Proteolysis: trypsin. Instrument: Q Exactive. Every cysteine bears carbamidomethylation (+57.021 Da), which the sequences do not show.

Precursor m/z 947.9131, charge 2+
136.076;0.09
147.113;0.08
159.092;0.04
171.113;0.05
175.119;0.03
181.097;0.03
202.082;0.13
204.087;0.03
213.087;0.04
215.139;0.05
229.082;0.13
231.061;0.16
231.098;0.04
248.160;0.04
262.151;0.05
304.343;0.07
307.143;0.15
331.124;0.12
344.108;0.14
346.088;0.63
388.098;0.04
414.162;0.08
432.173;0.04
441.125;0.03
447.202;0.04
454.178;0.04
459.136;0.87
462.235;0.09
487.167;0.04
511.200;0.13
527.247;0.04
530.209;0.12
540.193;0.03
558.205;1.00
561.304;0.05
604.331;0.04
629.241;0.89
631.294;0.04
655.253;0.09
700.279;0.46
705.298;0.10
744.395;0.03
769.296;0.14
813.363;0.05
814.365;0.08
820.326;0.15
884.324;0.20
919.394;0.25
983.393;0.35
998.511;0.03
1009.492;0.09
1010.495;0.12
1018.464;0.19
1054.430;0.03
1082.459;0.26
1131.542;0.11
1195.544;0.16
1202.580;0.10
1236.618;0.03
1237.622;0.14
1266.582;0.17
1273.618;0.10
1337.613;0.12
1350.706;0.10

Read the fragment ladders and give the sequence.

With a charge of 2+, the precursor at m/z 947.9131 amounts to 1893.812 Da as a neutral molecule.

y ladder (C-terminus first), start = water + proton (19.018):
y1 147.113: +128.095 = K
y2 307.143: +160.030 = C(+57.02)
y3 454.178: +147.035 = M(+15.99)
y4 511.200: +57.022 = G
y6 655.253: +144.053 = maybe G + S; order not shown
y7 769.296: +114.043 = N
y8 884.324: +115.028 = D
y9 983.393: +99.069 = V
y10 1082.459: +99.066 = V
y11 1195.544: +113.085 = L/I
y12 1266.582: +71.038 = A
y13 1337.613: +71.031 = A
Final y -> MH+: 557.21 = residues not identified by this step

Series: b; read from: N-terminus; start: a proton (1.007):
b2 229.082: +228.075 = maybe M + P, or N + N; order not shown
b3 344.108: +115.026 = D
b4 459.136: +115.028 = D
b5 558.205: +99.069 = V
b6 629.241: +71.036 = A
b7 700.279: +71.038 = A
b8 813.363: +113.084 = L/I

That gives {228.075}DDVAALVVDN{144.053}GM[+15.9949]CK; these steps do not settle the rest. Mass does not tell L from I, so L stands for either.

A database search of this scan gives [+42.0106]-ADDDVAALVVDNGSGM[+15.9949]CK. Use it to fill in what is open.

228.075 = [+42.0106]-AD (calculated 228.075)
144.053 = GS (calculated 144.053)
The peptide's calculated mass is 1893.808 Da.

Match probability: 0.99
Explained peaks: 147.11 [y1] | 171.11 [internal-VA] | 229.08 [b2] | 231.06 [internal-DD] | 307.14 [y2] | 344.11 [b3] | 346.09 [internal-DDD] | 441.13 [b4-H2O] | 447.20 [y4-CH4SO] | 454.18 [y3] | 459.14 [b4] | 511.20 [y4] | 530.21 [a5] | 540.19 [b5-H2O] | 558.21 [b5] | 629.24 [b6] | 655.25 [y6] | 700.28 [b7] | 705.30 [y7-CH4SO] | 769.30 [y7] | 813.36 [b8] | 820.33 [y8-CH4SO] | 884.32 [y8] | 919.39 [y9-CH4SO] | 983.39 [y9] | 1018.46 [y10-CH4SO] | 1082.46 [y10] | 1131.54 [y11-CH4SO] | 1195.54 [y11] | 1202.58 [y12-CH4SO] | 1266.58 [y12] | 1273.62 [y13-CH4SO] | 1337.61 [y13]
Another precursor seems to contribute: NSETLLNINYQNELTK/2 at m/z 947.48, with 202.08 [b2] | 248.16 [y2] | 331.12 [b3] | 432.17 [b4] | 604.33 [y5] | 1009.49 [y8] | 1236.62 [y10]